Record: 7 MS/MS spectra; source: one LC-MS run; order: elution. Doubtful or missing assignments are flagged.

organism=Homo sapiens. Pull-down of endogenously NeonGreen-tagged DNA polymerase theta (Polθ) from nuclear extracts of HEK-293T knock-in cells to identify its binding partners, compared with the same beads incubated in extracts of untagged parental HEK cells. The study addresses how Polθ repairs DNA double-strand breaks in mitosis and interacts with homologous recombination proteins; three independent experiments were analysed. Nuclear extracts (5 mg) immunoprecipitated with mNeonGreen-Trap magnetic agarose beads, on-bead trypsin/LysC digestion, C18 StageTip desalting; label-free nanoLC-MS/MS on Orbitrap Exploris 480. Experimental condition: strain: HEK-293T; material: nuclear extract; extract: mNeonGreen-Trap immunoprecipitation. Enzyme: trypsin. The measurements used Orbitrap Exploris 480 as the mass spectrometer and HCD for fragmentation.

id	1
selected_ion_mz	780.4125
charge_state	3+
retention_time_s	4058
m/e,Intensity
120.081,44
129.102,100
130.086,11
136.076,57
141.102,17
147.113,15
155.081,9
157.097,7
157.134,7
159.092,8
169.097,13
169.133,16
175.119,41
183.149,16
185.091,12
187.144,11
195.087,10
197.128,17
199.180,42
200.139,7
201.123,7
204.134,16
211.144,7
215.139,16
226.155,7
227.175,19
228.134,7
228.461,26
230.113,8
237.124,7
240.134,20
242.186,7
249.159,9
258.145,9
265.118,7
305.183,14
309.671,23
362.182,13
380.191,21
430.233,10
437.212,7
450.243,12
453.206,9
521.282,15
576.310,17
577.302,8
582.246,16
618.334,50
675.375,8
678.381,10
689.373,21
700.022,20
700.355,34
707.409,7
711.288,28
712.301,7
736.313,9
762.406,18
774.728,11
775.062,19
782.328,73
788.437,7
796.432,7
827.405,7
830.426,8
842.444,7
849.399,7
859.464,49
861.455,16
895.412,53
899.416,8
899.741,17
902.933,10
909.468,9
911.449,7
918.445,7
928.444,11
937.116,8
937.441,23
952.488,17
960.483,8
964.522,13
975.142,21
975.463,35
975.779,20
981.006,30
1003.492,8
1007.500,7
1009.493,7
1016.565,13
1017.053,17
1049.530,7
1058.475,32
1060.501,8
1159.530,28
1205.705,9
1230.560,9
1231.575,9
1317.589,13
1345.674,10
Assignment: IIKPVLTQESATYIAEEYS[+27.9949]R
Reliability: strong, 85%
Lower-ranked matches: something else - very weak, 15%
Calculated monoisotopic mass: 2338.2056 Da
Error: +4.3 ppm
Matched intensity: 27%
Cleavages seen: 11 of 19
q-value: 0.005
Neutral mass: 2338.216 Da
Order not fixed by the main ion series: K3-E9, Y18-S19
Fragment assignments: 175.119 y1 +R, 453.206 y3 +YS[+27.9949], 582.246 y4 +E, 711.288 y5 +E, 782.328 y6 +A, 895.412 y7 +I, 1058.475 y8 +Y, 1159.530 y9 +T, 1230.560 y10 +A, 1317.589 y11 +S, 227.175 b2 +II, 169.133 b3-H2O++, 199.180 a2, 774.728 prec-NH3+++, 136.076 Y immonium, 775.062 prec-NH3+++ M+1

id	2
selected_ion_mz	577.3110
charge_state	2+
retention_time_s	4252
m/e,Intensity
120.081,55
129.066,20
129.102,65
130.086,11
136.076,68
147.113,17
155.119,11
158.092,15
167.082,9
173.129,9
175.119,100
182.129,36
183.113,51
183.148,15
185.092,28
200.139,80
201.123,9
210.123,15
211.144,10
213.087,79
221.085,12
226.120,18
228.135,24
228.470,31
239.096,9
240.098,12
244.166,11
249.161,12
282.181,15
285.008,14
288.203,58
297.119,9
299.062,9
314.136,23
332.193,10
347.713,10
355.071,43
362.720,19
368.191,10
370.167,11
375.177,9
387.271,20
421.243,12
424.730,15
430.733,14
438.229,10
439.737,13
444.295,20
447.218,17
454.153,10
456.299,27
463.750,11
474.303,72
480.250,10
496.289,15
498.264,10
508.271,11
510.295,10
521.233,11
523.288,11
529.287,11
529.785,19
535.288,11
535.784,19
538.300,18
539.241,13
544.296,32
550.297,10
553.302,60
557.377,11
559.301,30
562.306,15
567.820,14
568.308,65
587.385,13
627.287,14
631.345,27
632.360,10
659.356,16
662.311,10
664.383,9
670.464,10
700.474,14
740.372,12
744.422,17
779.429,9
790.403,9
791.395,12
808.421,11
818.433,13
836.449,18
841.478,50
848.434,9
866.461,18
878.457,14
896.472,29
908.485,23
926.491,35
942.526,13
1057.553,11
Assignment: QVSDLISVLR + an aluminium ion in place of three protons (+23.958 Da) (site open)
Reliability: strong, 90%
Neutral mass: 1152.607 Da
Fragment assignments: 175.119 y1 +R, 288.203 y2 +L, 387.271 y3 +V, 474.303 y4 +S, 587.385 y5 +I, 700.474 y6 +L, 926.491 y8 +SD[+23.9581], 463.750 y8++, 228.135 b2 +QV, 454.153 b4 +SD[+23.9581], 158.092 y1-NH3, 456.299 y4-H2O, 908.485 y8-H2O, 210.123 b2-H2O, 662.311 b6-H2O, 200.139 a2, 568.308 prec-H2O++

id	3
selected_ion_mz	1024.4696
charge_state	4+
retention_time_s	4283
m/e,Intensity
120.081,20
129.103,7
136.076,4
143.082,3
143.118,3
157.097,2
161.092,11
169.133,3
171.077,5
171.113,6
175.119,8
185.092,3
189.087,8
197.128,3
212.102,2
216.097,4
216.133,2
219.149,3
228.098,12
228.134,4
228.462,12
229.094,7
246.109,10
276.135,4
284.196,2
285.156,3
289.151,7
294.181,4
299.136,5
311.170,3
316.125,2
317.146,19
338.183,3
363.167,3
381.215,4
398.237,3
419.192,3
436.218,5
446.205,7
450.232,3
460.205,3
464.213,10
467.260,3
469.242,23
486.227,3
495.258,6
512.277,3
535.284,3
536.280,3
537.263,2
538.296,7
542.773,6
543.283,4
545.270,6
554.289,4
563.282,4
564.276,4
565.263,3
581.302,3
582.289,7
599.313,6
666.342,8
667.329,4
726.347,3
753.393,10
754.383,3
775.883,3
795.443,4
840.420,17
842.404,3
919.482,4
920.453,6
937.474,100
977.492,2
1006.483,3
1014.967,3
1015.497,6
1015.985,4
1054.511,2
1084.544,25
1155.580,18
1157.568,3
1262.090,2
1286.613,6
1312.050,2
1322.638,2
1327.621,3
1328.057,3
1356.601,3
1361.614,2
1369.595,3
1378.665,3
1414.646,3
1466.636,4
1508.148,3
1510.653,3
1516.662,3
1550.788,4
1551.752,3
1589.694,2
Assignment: IGLNNSPVNGNSSCQM[+15.9949]AFPSSQSLYRTSGAFVYDCSKF selected as M+2
Reliability: weak, 45%
Lower-ranked matches: IGLNNSPVN[+0.9840]GNSSCQM[+15.9949]AFPSSQSLYRTSGAFVYDCSKF selected as M+1 - very weak, 10%; something else - weak, 45%
Neutral mass: 4093.849 Da (M+2 peak)
Fragment assignments under the best match: 294.181 y2 +KF, 381.215 y3 +S, 171.113 b2 +IG, 284.196 b3 +L, 398.237 b4 +N, 512.277 b5 +N, 599.313 b6 +S, 795.443 b8 +PV, 495.258 b5-NH3, 581.302 b6-H2O, 582.289 b6-NH3, 143.118 a2, 120.081 F immonium, 136.076 Y immonium

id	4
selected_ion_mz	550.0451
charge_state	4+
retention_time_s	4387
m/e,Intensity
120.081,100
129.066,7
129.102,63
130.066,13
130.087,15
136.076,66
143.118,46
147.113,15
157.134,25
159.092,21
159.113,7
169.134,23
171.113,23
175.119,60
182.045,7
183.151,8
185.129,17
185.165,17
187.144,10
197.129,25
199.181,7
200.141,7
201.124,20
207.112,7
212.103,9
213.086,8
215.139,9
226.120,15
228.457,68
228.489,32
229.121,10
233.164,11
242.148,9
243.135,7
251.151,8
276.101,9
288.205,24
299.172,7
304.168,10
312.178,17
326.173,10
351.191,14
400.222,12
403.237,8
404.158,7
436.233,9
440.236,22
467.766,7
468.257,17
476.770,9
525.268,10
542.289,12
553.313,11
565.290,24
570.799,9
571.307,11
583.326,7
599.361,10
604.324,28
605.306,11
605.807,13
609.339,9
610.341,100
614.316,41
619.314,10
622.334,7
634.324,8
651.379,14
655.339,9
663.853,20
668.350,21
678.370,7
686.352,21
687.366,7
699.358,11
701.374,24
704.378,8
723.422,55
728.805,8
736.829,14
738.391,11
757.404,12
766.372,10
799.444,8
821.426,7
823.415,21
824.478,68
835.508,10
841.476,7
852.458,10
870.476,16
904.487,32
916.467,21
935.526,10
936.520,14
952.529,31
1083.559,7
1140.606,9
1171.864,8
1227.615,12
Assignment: MKTPVELAVSGMQTLGLQHR selected as M+1
Reliability: very strong, 99%
Calculated monoisotopic mass: 2195.1555 Da
Matched intensity: 36%
Cleavages seen: 14 of 19
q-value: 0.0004
Neutral mass: 2196.151 Da (M+1 peak)
Order not fixed by the main ion series: M1-E6
Fragment assignments: 175.119 y1 +R, 312.178 y2 +H, 440.236 y3 +Q, 553.313 y4 +L, 610.341 y5 +G, 723.422 y6 +L, 824.478 y7 +T, 952.529 y8 +Q, 476.770 y8++, 1083.559 y9 +M, 542.289 y9++, 1140.606 y10 +G, 570.799 y10++, 1227.615 y11 +S, 614.316 y11++, 663.853 y12++ +V, 699.358 y13++ +A, 686.352 b6, 799.444 b7 +L, 400.222 b7++, 870.476 b8 +A, 467.766 y8-H2O++, 468.257 y8-NH3++, 605.306 y11-H2O++, 605.807 y11-NH3++, 655.339 y12-NH3++, 668.350 b6-H2O, 852.458 b8-H2O, 276.101 internal-SGM, 299.172 internal-GLQ, 326.173 internal-PVE, 404.158 internal-SGMQ

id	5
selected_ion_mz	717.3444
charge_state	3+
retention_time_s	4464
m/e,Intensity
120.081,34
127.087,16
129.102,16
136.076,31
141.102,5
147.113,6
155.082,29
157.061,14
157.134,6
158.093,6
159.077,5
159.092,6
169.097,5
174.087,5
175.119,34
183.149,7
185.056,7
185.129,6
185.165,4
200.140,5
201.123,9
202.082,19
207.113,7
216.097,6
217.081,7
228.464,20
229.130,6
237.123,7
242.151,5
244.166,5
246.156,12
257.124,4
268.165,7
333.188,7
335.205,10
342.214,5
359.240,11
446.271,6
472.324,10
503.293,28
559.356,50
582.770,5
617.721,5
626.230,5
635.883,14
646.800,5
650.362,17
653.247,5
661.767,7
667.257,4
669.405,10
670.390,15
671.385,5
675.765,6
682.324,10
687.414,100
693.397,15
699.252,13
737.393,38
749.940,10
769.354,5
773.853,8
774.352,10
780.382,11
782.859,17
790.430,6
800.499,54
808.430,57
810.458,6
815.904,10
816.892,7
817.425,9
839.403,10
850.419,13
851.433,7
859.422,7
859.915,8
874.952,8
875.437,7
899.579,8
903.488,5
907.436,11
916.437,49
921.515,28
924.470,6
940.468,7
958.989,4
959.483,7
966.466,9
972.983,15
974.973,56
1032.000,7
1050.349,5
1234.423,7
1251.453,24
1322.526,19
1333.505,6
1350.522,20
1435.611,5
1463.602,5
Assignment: SNCM[+15.9949]D[-18.0106]CLDRTNVIQSLLAR
Reliability: strong, 85%
Lower-ranked matches: something else - very weak, 15%
Calculated monoisotopic mass: 2149.0078 Da
Error: +1.6 ppm
Matched intensity: 45%
Cleavages seen: 13 of 18
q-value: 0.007
Neutral mass: 2149.011 Da
Order not fixed by the main ion series: C3-C6, R9-N11
Fragment assignments: 175.119 y1 +R, 246.156 y2 +A, 359.240 y3 +L, 472.324 y4 +L, 559.356 y5 +S, 687.414 y6 +Q, 800.499 y7 +I, 635.883 y11++, 693.397 y12++ +D, 749.940 y13++ +L, 974.973 y17++, 1032.000 y18++ +N, 202.082 b2 +SN, 1251.453 b11, 626.230 b11++, 1350.522 b12 +V, 675.765 b12++, 1463.602 b13 +I, 158.093 y1-NH3, 229.130 y2-NH3, 342.214 y3-NH3, 669.405 y6-H2O, 670.390 y6-NH3, 335.205 y6-H2O++, 966.466 y17-NH3++, 185.056 b2-NH3, 1234.423 b11-NH3, 617.721 b11-NH3++, 1333.505 b12-NH3, 667.257 b12-NH3++, 174.087 a2, 1322.526 a12, 1435.611 a13, 157.134 internal-LA-CO, 185.129 internal-LA, 201.123 internal-SL, 216.097 internal-TN, 242.151 internal-IQ

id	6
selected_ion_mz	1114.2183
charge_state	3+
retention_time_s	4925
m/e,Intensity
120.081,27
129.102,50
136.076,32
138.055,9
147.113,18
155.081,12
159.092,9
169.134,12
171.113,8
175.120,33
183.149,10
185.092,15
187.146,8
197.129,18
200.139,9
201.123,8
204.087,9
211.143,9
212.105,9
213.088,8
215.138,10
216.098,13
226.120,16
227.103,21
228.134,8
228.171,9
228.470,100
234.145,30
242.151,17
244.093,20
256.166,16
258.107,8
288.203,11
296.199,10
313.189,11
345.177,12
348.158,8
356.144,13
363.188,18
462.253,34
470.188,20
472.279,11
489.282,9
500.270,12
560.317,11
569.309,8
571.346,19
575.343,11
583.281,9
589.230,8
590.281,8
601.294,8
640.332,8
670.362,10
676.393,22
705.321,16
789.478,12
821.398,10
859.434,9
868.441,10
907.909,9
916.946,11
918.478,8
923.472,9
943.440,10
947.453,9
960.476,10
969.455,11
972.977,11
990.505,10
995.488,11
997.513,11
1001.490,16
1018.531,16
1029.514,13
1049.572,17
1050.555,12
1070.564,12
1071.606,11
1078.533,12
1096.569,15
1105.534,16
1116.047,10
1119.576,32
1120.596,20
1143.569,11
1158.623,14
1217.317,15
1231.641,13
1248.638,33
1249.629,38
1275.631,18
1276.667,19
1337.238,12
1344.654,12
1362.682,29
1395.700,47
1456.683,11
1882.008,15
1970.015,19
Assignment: VKLTEPSYLEDSPEENLFETNDLTIVESK selected as M+1
Reliability: very strong, 99%
Calculated monoisotopic mass: 3338.6293 Da
Matched intensity: 37%
Cleavages seen: 16 of 28
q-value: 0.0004
Neutral mass: 3339.633 Da (M+1 peak)
Order not fixed by the main ion series: V1-K2, L3-E5, P6-Y8, L9-D11, P13-L17, N21-D22
Fragment assignments: 147.113 y1 +K, 234.145 y2 +S, 363.188 y3 +E, 462.253 y4 +V, 575.343 y5 +I, 676.393 y6 +T, 789.478 y7 +L, 1018.531 y9 +ND, 1119.576 y10 +T, 1248.638 y11 +E, 1395.700 y12 +F, 228.171 b2 +VK, 571.346 b5 +LTE, 918.478 b8 +PSY, 1275.631 b11 +LED, 1362.682 b12 +S, 972.977 b17++, 129.102 y1-H2O, 345.177 y3-H2O, 211.143 b2-NH3, 1344.654 b12-H2O, 907.909 b16-NH3++, 348.158 internal-PSY, 356.144 internal-PEE, 470.188 internal-PEEN, 472.279 internal-KLTE, 590.281 internal-PSYLE, 120.081 F immonium, 136.076 Y immonium

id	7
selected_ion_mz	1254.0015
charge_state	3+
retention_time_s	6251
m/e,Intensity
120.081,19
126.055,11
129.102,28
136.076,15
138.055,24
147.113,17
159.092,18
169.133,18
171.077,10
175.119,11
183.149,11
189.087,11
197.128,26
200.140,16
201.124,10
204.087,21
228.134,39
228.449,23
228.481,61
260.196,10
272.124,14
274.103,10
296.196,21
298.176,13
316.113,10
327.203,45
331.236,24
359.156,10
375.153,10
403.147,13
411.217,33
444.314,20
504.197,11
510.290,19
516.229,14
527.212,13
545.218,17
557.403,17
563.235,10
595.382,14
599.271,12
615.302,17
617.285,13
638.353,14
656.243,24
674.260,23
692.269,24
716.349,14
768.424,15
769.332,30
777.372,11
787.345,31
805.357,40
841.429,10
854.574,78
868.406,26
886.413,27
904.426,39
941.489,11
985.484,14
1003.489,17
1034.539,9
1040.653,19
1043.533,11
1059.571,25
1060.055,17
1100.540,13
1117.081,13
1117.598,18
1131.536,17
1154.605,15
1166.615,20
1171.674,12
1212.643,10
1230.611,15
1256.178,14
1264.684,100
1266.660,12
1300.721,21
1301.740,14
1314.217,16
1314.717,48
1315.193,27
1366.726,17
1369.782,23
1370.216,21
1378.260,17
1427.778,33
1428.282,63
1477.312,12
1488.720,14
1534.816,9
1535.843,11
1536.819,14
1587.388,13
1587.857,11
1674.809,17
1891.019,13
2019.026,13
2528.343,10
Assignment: STTSGEELVVQVPVVDVQSNNFKEMWPSLLLAIK selected as M+2
Reliability: very strong, 99%
Calculated monoisotopic mass: 3756.9648 Da
Matched intensity: 63%
Cleavages seen: 21 of 33
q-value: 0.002
Neutral mass: 3758.983 Da (M+2 peak)
Order not fixed by the main ion series: S1-T2, T3-E6, P13-V14, V17-Q18, S19-K23, P27-L29
Fragment assignments: 147.113 y1 +K, 260.196 y2 +I, 331.236 y3 +A, 444.314 y4 +L, 557.403 y5 +L, 854.574 y8 +PSL, 1040.653 y9 +W, 1171.674 y10 +M, 1300.721 y11 +E, 1891.019 y16, 1059.571 y18++ +VQ, 1117.081 y19++ +D, 1166.615 y20++ +V, 2528.343 y22 +PV, 1264.684 y22++, 1314.217 y23++ +V, 1378.260 y24++ +Q, 1427.778 y25++ +V, 1477.312 y26++ +V, 189.087 b2 +ST, 563.235 b6, 692.269 b7 +E, 805.357 b8 +L, 904.426 b9 +V, 1003.489 b10 +V, 1131.536 b11 +Q, 1230.611 b12 +V, 129.102 y1-H2O, 1256.178 y22-NH3++, 171.077 b2-H2O, 272.124 b3-H2O, 359.156 b4-H2O, 545.218 b6-H2O, 674.260 b7-H2O, 787.345 b8-H2O, 886.413 b9-H2O, 985.484 b10-H2O, 169.133 internal-VP-CO, 197.128 internal-VP, 200.140 internal-VQ-CO, 201.124 internal-SL, 228.134 internal-VQ, 274.103 internal-SGE, 296.196 internal-VPV, 298.176 internal-PSL, 316.113 internal-GEE, 327.203 internal-VVQ, 375.153 internal-TSGE, 403.147 internal-SGEE, 510.290 internal-PVVDV, 595.382 internal-PSLLLA, 638.353 internal-PVVDVQ, 120.081 F immonium, 159.092 W immonium, 1314.717 y23++ M+1, 1428.282 y25++ M+1